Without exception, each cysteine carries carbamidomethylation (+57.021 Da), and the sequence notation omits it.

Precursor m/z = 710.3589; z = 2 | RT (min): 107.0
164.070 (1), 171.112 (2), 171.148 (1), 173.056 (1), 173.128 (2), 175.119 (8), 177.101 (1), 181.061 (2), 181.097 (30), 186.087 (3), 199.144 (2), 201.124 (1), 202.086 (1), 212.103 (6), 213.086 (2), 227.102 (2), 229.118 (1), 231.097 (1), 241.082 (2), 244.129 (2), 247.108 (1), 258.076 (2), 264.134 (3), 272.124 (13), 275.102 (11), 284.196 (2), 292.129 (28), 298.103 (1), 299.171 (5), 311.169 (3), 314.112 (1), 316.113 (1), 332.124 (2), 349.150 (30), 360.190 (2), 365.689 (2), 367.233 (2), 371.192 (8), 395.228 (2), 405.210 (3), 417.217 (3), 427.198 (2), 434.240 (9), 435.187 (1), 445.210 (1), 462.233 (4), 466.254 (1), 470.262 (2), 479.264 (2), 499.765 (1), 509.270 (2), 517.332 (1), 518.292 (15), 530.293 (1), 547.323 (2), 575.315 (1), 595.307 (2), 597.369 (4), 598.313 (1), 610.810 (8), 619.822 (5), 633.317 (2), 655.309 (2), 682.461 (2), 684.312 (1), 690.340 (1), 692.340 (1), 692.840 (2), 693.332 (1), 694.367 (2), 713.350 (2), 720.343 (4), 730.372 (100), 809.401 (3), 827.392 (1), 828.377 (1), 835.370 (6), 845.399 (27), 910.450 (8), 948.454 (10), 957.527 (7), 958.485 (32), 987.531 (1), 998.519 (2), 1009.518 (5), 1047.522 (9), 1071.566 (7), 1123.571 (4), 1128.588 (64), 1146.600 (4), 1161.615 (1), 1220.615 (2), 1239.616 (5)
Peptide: YQGLLDPDLTER
Assignment confidence: almost certain
Modified residues: none; Error: -0.6 ppm; Intensity explained: 66%; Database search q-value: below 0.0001; From protein: Phosphoglycerate mutase (pgmA, O67797); Residues: 20-31; Organism: Aquifex aeolicus; Order taken from the database: Y1-Q2, T10-E11
Assignments: {"175.119": "y1 +R", "405.210": "y3 +TE", "518.292": "y4 +L", "633.317": "y5 +D", "730.372": "y6 +P", "365.689": "y6(2+)", "845.399": "y7 +D", "958.485": "y8 +L", "1071.566": "y9 +L", "1128.588": "y10 +G", "292.129": "b2 +YQ", "349.150": "b3 +G", "462.233": "b4 +L", "575.315": "b5 +L", "690.340": "b6 +D", "713.350": "y6-17", "827.392": "y7-18", "828.377": "y7-17", "1239.616": "y11-17", "619.822": "y11-18(2+)", "275.102": "b2-17", "332.124": "b3-17", "445.210": "b4-17", "264.134": "a2", "434.240": "a4", "547.323": "a5", "171.112": "int(GL)", "186.087": "int(QG)", "213.086": "int(DP)", "229.118": "int(LD)", "231.097": "int(TE)", "284.196": "int(GLL)", "299.171": "int(QGL)"}
Likely co-fragmented peptide: LSPNVTDVTEFAK, 2+, precursor 710.87. Ions: b2 201.124, y5 595.307, y7 809.401, y8 910.450, y9 1009.518, y11 1220.615

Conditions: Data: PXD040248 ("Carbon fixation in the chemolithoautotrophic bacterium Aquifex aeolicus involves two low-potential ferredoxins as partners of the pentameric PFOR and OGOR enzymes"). The biological source of the sample is Aquifex aeolicus. The sample: strain: VF5; material: cells; medium: SME mineral medium with thiosulfate under H2/CO2; time: late exponential phase; extract: total protein extract (5% SDS), S-Trap digestion. Digestion was done with trypsin. MS/MS on Q Exactive, fragmentation by HCD.